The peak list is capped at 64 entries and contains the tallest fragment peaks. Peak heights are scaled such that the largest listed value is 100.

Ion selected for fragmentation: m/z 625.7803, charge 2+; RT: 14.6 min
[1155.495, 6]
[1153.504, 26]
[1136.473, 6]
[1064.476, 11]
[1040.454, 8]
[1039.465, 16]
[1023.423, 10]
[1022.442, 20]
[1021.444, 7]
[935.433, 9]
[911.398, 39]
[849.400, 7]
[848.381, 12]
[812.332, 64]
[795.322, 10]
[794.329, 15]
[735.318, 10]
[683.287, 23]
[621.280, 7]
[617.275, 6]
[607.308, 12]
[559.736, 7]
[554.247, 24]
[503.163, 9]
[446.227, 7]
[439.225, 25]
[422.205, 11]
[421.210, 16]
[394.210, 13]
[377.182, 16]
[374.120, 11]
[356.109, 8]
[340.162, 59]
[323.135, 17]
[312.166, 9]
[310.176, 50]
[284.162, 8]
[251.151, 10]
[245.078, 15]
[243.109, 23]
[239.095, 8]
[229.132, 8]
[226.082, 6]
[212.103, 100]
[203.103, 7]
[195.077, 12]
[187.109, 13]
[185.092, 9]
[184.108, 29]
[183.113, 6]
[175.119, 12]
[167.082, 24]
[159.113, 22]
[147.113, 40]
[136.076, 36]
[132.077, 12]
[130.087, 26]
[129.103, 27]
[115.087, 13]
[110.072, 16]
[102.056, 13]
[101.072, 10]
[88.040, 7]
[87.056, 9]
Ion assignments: y1 +K = 147.113, y2 +Y = 310.176, y4 +DE = 554.247, y5 +E = 683.287, y7 +VE = 911.398, y8 +Q = 1039.465, y9 +N = 1153.504, b2 +PN = 212.103, b3 +Q = 340.162, b4 +V = 439.225, b7 +EED = 812.332, y1-18 = 129.103, y1-17 = 130.087, y3-18 = 421.210, y8-18 = 1021.444, y8-17 = 1022.442, y9-17 = 1136.473, b2-17 = 195.077, b3-17 = 323.135, b4-17 = 422.205, b7-18 = 794.329, b7-17 = 795.322, a2 = 184.108, a3 = 312.166, parent-17(2+) = 617.275, internal-NQ = 243.109, internal-ED = 245.078, internal-EED-18 = 356.109, internal-EED = 374.120, internal-EEDE = 503.163, imm. N = 87.056, imm. D = 88.040, imm. Q = 101.072, imm. E = 102.056, imm. Y = 136.076
Proposed sequence: PNQVEEDEYK (very high)
Formula: C53H79N13O22
Mass error: -0.2 ppm
Matched intensity: 73%
Cleavages seen: 9 of 9
Precursor neutral mass: 1249.546 Da

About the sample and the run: Cleavage enzyme: trypsin. The fragmentation method was HCD.